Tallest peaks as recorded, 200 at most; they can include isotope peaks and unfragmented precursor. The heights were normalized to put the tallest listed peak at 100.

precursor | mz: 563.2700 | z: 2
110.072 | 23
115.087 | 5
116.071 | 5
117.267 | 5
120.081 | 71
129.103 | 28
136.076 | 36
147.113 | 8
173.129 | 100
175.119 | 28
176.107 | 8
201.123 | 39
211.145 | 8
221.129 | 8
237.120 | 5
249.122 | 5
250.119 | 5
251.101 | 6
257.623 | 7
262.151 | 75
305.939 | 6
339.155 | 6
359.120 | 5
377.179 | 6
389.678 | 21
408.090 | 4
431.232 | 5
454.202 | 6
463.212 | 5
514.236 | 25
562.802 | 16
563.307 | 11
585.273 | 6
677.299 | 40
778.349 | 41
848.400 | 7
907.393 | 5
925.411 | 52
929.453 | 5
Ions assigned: 175.119: y1 +R, 262.151: y2 +S, 377.179: y3 +D, 514.236: y4 +H, 257.623: y4^2, 677.299: y5 +Y, 339.155: y5^2, 778.349: y6 +T, 389.678: y6^2, 925.411: y7 +F, 463.212: y7^2, 201.123: b2 +SL, 454.202: y7-H2O^2, 431.232: b4-H2O, 173.129: a2, 221.129: FT-CO internal, 249.122: FT internal, 110.072: imm. H, 120.081: imm. F, 136.076: imm. Y
Proposed sequence: SLFTYHDSR (confidence 99%)
Precursor mass error: +0.3 ppm
Matched intensity: 80%
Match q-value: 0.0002
From protein: Septin-10 (SEPTIN10, Q9P0V9)
Stretches of unproven order: S1-L2

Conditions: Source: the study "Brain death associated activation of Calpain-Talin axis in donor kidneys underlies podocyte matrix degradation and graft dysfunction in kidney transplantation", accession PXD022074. The sample originates from Homo sapiens. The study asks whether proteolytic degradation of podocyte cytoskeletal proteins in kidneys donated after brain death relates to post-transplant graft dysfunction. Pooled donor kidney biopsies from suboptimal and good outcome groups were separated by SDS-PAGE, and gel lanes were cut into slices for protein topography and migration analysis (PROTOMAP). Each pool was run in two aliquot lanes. The digesting enzyme was trypsin. The measurements were made on Q Exactive HF.